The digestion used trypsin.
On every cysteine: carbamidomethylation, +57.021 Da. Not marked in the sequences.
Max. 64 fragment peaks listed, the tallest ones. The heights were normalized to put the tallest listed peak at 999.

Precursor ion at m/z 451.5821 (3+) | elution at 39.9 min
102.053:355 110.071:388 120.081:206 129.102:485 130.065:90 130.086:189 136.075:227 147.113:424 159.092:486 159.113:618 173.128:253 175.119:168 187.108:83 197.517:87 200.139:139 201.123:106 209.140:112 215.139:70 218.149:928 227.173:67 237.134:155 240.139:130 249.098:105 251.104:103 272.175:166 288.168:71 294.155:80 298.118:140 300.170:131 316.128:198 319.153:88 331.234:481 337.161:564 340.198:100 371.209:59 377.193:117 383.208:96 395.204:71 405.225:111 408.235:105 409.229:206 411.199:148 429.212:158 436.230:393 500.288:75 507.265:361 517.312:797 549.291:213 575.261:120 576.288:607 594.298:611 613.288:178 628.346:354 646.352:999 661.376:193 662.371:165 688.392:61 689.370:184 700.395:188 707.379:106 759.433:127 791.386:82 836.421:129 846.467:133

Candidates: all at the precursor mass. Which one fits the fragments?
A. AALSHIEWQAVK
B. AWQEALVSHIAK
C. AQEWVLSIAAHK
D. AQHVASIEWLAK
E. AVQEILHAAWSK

D: AQHVASIEWLAK.

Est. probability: 0.99
Annotation:
102.05: imm. E
110.07: imm. H
129.10: y1-H2O
130.09: y1-NH3
147.11: y1
159.09: imm. W
200.14: y2-H2O
201.12: y2-NH3
209.14: int. HV-CO
218.15: y2
237.13: int. HV
272.18: int. WL-CO
298.12: int. EW-H2O
300.17: int. WL
316.13: int. EW
319.15: b3-H2O
331.23: y3
337.16: b3
371.21: int. WLA
395.20: int. HVAS
408.24: a4
411.20: int. IEW-H2O
429.21: int. IEW
436.23: b4
500.29: y4-NH3
507.27: b5
517.31: y4
576.29: b6-H2O
594.30: b6
628.35: y5-H2O
646.35: y5
689.37: b7-H2O
707.38: b7
759.43: y6
836.42: b8
846.47: y7